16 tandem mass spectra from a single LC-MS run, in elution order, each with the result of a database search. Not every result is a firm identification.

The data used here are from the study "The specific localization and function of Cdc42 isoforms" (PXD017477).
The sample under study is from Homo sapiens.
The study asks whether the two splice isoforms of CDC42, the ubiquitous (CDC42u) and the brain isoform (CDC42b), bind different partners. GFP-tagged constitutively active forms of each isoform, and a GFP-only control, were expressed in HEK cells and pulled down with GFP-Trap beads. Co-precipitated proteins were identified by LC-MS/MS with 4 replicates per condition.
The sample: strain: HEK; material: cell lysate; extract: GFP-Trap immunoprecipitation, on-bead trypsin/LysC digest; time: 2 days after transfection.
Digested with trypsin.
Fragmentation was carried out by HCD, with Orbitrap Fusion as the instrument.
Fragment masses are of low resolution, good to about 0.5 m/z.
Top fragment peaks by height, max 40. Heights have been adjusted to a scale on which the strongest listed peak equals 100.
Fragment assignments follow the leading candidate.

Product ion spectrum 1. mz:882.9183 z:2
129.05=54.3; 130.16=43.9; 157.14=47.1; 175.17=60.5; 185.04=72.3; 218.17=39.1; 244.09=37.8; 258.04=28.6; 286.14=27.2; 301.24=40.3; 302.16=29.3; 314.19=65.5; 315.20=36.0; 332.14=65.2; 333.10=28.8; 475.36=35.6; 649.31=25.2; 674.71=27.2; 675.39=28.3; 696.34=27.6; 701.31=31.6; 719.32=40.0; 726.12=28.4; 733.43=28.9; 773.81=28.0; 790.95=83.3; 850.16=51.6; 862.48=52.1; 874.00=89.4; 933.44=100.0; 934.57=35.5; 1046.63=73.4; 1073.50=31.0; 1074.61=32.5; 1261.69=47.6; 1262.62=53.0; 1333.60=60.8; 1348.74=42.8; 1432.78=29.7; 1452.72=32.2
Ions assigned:
129.05 y1-18
157.14 a2
185.04 b2
218.17 y2
286.14 a3
314.19 b3
475.36 y4
674.71 y12^2
701.31 b7-18
719.32 b7
733.43 y6
790.95 y14^2
862.48 y7
874.00 parent-18^2
933.44 y8
934.57 y8 isotope
1046.63 y9
1261.69 y11
1348.74 y12
Leading candidate: IAECSSQLAEEEEKAK (confidence 90%)
Protein's organism: Homo sapiens

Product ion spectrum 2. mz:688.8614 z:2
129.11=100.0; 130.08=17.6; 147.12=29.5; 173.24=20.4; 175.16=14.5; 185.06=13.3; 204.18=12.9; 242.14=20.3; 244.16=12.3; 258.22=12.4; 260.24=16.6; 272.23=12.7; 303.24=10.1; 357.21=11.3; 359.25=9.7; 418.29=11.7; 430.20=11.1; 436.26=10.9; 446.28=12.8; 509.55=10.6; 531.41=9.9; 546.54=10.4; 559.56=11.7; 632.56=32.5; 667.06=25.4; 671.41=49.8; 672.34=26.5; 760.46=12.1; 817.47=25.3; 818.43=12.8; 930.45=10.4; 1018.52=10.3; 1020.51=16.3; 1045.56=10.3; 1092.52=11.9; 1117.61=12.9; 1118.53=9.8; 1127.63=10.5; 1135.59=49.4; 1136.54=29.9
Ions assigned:
175.16 y1
272.23 y2
359.25 y3 or a3
446.28 y4
817.47 y8-17
1018.52 b9
Leading candidate: EEKRSTSLSSPR (confidence 90%); else AASTDLGAGETVVGK with an M+1 precursor (confidence 5%)
More than one sequence is compatible with the scan.
PTMs: none | Molecular formula: C55H97N19O22 | Intensity explained: 11% | Bond coverage: 4 of 11 | Protein's organism: Homo sapiens

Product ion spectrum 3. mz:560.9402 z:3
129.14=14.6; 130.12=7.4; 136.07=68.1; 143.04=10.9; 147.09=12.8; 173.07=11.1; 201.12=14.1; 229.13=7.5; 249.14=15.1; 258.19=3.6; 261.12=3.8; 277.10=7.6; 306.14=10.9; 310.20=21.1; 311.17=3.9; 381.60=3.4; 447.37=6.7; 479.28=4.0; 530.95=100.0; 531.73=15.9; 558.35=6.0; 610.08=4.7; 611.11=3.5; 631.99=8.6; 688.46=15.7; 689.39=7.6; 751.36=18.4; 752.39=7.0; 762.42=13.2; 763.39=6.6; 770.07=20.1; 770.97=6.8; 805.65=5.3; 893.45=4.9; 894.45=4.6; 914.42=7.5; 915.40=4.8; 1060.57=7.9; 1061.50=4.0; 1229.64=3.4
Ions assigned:
129.14 y1-18
136.07 Imm-Y
143.04 b2
147.09 y1
306.14 b3
310.20 y2
530.95 y9^2
631.99 y11^2
688.46 y12^2
770.07 y13^2
805.65 y14^2
1060.57 y9
1061.50 y9 isotope
Leading candidate: AAYLSDPRAPPCEYK (confidence 90%)
Protein's organism: Homo sapiens

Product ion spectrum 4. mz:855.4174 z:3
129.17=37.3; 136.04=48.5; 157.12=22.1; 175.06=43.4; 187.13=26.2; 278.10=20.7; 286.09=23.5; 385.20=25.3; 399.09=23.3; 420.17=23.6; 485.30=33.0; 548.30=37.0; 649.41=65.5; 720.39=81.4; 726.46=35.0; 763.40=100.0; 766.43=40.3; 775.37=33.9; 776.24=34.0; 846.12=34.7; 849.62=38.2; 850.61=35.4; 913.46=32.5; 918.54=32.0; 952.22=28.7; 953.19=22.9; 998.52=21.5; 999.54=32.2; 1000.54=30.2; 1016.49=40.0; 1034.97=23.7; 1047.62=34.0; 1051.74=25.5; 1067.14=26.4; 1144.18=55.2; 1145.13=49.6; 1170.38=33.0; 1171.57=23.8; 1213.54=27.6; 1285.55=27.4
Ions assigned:
129.17 a2
136.04 Imm-Y
157.12 b2
175.06 y1
485.30 y3
548.30 b11-18^2
726.46 y12^2
775.37 y13^2
849.62 parent-18^3
998.52 b10-18
1016.49 b10
1047.62 y18^2
1170.38 y9
1171.57 y9 isotope
Leading candidate: GVNTVFHCASPPPSSNNKELFYR (confidence 90%)
Protein's organism: Homo sapiens

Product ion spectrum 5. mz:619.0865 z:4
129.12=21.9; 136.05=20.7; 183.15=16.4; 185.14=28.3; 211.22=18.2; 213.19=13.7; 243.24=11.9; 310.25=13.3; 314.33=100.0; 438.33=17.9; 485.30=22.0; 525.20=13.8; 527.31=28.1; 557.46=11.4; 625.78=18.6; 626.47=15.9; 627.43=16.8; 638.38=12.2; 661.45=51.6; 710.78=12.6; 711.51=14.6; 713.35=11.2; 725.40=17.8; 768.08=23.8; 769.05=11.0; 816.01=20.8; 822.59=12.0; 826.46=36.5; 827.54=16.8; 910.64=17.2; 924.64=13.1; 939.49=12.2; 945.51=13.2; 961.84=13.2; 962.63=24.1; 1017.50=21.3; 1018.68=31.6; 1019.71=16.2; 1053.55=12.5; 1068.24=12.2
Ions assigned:
129.12 y1-18
314.33 y5^2
438.33 b4
527.31 b10^2
557.46 y9^2
627.43 y5
661.45 y11^2
710.78 y12^2
711.51 b7
725.40 y6-17
768.08 y13^2
826.46 b8
827.54 b8 isotope
910.64 y16^2
939.49 b9
961.84 y17^2
1018.68 y18^2
1053.55 b10
1068.24 y19^2
Leading candidate: KPLVLCGDLNVAHEEIDLRNPK (confidence 90%)
Protein's organism: Homo sapiens

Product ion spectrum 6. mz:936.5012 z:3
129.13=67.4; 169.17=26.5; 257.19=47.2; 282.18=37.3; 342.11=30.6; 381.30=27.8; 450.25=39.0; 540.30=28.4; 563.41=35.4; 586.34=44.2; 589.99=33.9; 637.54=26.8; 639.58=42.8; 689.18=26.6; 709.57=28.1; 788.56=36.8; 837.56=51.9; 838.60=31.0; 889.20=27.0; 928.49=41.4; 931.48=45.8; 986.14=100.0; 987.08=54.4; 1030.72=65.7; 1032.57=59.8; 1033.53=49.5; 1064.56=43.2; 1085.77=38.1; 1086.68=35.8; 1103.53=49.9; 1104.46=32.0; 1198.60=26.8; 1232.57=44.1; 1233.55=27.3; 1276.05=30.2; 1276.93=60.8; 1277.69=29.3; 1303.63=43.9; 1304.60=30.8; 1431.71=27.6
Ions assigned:
129.13 y1-18 or b2^2
257.19 b2
450.25 y4
589.99 b11^2
637.54 b6
639.58 b12^2
689.18 b13^2
788.56 b15^2
837.56 b8
838.60 b8 isotope
986.14 y19^2
1032.57 y10
1033.53 y10 isotope
1103.53 y11
1104.46 y11 isotope
1232.57 y12
1233.55 y12 isotope
1276.05 y25^2
1303.63 y13
1304.60 y13 isotope
1431.71 y14
Leading candidate: KKPALVSIPEDVVQAEAGGMHTVCLSK (confidence 90%)
Protein's organism: Homo sapiens

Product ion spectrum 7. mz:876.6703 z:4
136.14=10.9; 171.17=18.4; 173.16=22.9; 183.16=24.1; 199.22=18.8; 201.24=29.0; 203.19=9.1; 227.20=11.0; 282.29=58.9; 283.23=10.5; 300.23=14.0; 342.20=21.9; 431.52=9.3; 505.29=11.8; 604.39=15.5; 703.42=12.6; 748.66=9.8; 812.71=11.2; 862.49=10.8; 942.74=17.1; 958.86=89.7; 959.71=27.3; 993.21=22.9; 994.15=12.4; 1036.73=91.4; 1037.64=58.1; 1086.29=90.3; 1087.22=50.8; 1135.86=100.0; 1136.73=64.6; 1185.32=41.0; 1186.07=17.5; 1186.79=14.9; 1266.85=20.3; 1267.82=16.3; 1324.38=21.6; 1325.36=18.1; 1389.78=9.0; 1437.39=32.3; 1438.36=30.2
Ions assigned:
136.14 Imm-Y
173.16 a2
183.16 b2-18
201.24 b2
282.29 b3-18
300.23 b3
748.66 y13^2
812.71 y14^2
862.49 y7
942.74 y16^2
958.86 y25^3
993.21 y17^2
1036.73 y18^2
1086.29 y19^2
1135.86 y20^2 or y30^3
1185.32 y21^2
1266.85 y22^2
1324.38 y23^2
1437.39 y25^2
Leading candidate: VTVVCEPEDYVVVSTEMQSSESKDTSLETRR (confidence 90%)
Protein's organism: Homo sapiens

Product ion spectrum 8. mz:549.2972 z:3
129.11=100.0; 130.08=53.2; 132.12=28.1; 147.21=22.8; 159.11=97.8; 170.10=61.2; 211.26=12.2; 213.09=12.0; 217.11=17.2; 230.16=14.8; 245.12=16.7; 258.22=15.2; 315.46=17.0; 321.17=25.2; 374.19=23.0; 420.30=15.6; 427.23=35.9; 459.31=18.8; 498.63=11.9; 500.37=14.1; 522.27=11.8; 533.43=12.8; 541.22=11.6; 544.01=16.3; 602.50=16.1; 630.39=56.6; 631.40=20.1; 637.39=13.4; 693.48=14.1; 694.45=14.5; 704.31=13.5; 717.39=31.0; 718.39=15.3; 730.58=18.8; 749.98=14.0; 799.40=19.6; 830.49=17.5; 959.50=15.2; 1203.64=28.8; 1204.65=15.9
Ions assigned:
129.11 y1-18
147.21 y1
159.11 Imm-W
230.16 a2
258.22 b2
321.17 y3
420.30 y4
522.27 b5-18
533.43 y5
602.50 y11^2
630.39 y6
631.40 y6 isotope
717.39 y7
718.39 y7 isotope
730.58 y14^2
799.40 b7-17
830.49 y8
959.50 y9
1203.64 y11
1204.65 y11 isotope
Leading candidate: WAGKPFELSPLVCAK (confidence 90%)
Protein's organism: Homo sapiens

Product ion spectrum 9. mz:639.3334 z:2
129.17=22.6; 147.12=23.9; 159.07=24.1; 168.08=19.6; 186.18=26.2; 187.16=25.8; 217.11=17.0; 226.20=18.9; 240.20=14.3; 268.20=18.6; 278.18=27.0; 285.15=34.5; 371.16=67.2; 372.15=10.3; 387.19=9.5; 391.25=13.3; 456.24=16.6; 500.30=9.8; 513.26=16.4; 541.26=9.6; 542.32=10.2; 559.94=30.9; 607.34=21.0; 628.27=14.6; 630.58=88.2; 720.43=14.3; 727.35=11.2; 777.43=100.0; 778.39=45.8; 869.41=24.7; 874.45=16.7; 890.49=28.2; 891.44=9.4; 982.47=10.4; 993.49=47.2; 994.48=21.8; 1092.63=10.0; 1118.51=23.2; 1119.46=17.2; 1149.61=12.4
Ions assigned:
129.17 y1-18
147.12 y1
168.08 b2-18
186.18 b2
268.20 b3-17
278.18 y2
285.15 b3
371.16 b4-17
372.15 b4-17 isotope
391.25 y3
541.26 b6-17
607.34 y5
630.58 parent-18^2
720.43 y6
777.43 y7
778.39 y7 isotope
869.41 b9-18
890.49 y8
891.44 y8 isotope
982.47 b10-18
993.49 y9
994.48 y9 isotope
1092.63 y10
1149.61 y11
Leading candidate: QGVCIGLSEIMK (confidence 90%)
Protein's organism: Homo sapiens

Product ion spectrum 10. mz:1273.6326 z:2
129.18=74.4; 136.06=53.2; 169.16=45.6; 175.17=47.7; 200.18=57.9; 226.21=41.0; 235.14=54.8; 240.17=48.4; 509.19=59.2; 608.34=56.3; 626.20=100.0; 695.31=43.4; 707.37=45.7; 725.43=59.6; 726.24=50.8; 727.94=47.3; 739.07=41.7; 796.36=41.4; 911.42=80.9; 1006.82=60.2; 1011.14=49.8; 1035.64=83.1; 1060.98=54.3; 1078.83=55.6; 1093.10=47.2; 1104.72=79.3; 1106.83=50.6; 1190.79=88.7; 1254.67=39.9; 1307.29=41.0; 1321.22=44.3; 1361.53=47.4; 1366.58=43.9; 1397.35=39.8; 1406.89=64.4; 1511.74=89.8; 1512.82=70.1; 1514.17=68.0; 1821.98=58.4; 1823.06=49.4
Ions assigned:
175.17 y1
509.19 b6-18
608.34 b7-18
626.20 b7
707.37 b8-18
725.43 b8
727.94 y14^2
911.42 y18^2
1035.64 b11
1511.74 y15
1512.82 y15 isotope
1821.98 y18
1823.06 y18 isotope
Leading candidate: GPSVGEVVPNVGPPEGAVTCETPTPR (confidence 60%)

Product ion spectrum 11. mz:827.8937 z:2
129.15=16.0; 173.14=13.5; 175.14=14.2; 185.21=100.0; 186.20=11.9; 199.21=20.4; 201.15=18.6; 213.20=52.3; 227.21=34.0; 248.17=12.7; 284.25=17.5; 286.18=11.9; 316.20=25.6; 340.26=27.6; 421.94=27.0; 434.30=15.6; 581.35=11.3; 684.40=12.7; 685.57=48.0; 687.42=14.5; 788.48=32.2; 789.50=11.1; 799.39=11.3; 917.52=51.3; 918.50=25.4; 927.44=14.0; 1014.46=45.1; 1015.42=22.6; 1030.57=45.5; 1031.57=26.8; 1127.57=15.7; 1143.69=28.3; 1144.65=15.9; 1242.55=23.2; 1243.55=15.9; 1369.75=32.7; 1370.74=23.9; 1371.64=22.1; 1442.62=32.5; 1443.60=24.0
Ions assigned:
129.15 y1-18
185.21 a2
213.20 b2
248.17 y2
284.25 b3
434.30 y3
581.35 y4
684.40 y5
799.39 y6
927.44 y7
1014.46 y8
1015.42 y8 isotope
1127.57 y9
1242.55 y10
1243.55 y10 isotope
1371.64 y11
1442.62 y12
1443.60 y12 isotope
Leading candidate: LVAEDLSQDCFWTK (confidence 90%)
Protein's organism: Homo sapiens

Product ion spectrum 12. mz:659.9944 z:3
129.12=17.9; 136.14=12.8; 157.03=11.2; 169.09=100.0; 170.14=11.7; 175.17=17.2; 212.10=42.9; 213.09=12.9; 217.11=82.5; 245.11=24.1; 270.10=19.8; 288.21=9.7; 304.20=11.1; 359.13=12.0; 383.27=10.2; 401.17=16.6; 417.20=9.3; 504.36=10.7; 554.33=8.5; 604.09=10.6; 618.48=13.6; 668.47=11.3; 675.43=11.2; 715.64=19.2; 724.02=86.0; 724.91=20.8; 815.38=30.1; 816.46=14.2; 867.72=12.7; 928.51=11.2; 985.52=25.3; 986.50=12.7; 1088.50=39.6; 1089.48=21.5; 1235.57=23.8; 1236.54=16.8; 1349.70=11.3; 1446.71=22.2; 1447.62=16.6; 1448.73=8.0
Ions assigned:
157.03 y1-18
175.17 y1
217.11 a2
245.11 b2
304.20 y2 or a3
401.17 b4-18
417.20 y3
504.36 a5
554.33 y4
618.48 y10^2
668.47 y5
675.43 y11^2
724.02 y12^2
815.38 y6
816.46 y6 isotope
867.72 y15^2
928.51 y7
985.52 y8
986.50 y8 isotope
1088.50 y9
1089.48 y9 isotope
1235.57 y10
1236.54 y10 isotope
1349.70 y11
1446.71 y12
1447.62 y12 isotope
Leading candidate: LMSSLPNFCGIFNHLER (confidence 90%)
Protein's organism: Homo sapiens

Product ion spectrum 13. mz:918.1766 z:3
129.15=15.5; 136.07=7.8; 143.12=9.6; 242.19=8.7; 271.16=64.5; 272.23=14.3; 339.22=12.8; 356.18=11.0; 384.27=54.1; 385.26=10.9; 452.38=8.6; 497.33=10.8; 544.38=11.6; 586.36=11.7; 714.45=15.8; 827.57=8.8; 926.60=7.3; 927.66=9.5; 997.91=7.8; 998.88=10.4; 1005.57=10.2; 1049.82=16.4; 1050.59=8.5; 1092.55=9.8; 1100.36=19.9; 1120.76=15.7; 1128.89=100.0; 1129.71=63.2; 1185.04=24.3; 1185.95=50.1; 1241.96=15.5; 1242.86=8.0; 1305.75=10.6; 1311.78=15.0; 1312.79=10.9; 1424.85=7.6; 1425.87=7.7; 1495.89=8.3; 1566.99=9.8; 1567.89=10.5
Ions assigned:
129.15 y1-18
136.07 b3^2
143.12 b2
271.16 b3
356.18 a4
384.27 b4
385.26 b4 isotope
497.33 b5
544.38 y5
714.45 y7
827.57 y8
926.60 y9
997.91 y19^2
1049.82 y20^2
1100.36 y21^2
1128.89 y22^2
1185.04 y23^2
1241.96 y24^2
1305.75 y25^2
1311.78 y12
1312.79 y12 isotope
1424.85 y13
1425.87 y13 isotope
1495.89 y14
1566.99 y15
1567.89 y15 isotope
Leading candidate: AAQLIGTCSQNVAAIQEQVLGLGALRK (confidence 90%)
Protein's organism: Homo sapiens

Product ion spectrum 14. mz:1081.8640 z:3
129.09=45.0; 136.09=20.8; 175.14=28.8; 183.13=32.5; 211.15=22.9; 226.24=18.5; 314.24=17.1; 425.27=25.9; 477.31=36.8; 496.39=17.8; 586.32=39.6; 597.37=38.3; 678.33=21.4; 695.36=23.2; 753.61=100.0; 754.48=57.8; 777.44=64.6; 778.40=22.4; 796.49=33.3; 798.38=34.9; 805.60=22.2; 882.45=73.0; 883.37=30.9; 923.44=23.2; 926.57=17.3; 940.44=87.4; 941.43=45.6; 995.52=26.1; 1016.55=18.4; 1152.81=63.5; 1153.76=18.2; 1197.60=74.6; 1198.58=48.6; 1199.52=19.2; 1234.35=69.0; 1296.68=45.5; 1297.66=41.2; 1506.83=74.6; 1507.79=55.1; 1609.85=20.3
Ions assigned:
136.09 Imm-Y
175.14 y1
496.39 y4
597.37 y5
678.33 b6
753.61 y7 or y14^2
777.44 b7
778.40 b7 isotope
805.60 y15^2
882.45 y8
883.37 y8 isotope
923.44 b8-17
940.44 b8
941.43 b8 isotope
995.52 y9
1152.81 y21^2
1197.60 y11
1198.58 y11 isotope
1234.35 y22^2
1296.68 y12
1297.66 y12 isotope
1506.83 y14
1507.79 y14 isotope
1609.85 y15
Leading candidate: TGNKYNVYPTYDFACPIVDSIEGVTHALR (confidence 90%)
Protein's organism: Homo sapiens

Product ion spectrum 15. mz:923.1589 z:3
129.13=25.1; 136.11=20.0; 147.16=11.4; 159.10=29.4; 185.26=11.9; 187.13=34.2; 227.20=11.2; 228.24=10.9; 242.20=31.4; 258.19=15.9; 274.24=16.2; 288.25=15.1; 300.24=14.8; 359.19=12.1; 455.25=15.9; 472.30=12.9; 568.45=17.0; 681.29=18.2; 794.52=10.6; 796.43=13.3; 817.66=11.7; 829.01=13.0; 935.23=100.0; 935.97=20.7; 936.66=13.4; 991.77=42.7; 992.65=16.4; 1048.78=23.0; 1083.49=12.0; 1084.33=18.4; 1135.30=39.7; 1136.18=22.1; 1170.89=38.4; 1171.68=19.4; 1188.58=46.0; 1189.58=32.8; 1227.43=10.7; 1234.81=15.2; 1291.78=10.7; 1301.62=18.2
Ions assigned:
129.13 y1-18
147.16 y1
159.10 a2
187.13 b2
258.19 y2-18
288.25 y5^2
300.24 b3
472.30 y13^3
829.01 y15^2
935.23 y17^2
991.77 y18^2
1083.49 y20^2 or a11
1135.30 y21^2
1170.89 y22^2
1188.58 y11
1189.58 y11 isotope
1234.81 y23^2
1301.62 y12
Leading candidate: SVIQACALLPDLEILPSGDRTEIGEK (confidence 90%)
Protein's organism: Homo sapiens

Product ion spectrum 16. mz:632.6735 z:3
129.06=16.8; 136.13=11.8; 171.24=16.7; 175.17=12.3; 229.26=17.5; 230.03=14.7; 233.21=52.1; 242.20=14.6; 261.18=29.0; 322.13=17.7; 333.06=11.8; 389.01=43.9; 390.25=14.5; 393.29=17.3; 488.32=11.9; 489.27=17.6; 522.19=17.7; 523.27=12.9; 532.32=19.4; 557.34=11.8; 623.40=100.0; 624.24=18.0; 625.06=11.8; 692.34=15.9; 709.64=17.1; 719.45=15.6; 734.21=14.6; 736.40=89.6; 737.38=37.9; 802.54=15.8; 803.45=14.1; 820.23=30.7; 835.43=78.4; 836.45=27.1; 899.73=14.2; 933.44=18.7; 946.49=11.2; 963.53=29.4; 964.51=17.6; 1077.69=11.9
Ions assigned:
175.17 y1
233.21 a2
261.18 b2
322.13 y2
389.01 b3
393.29 y3
488.32 b4
522.19 y4
623.40 y5
624.24 y5 isotope
692.34 b6
719.45 y6-17
736.40 y6
737.38 y6 isotope
820.23 b7
835.43 y7
836.45 y7 isotope
933.44 b8
946.49 y8-17
963.53 y8
964.51 y8 isotope
Leading candidate: FIQVCTQLQVLTEAFR (confidence 90%)
Protein's organism: Homo sapiens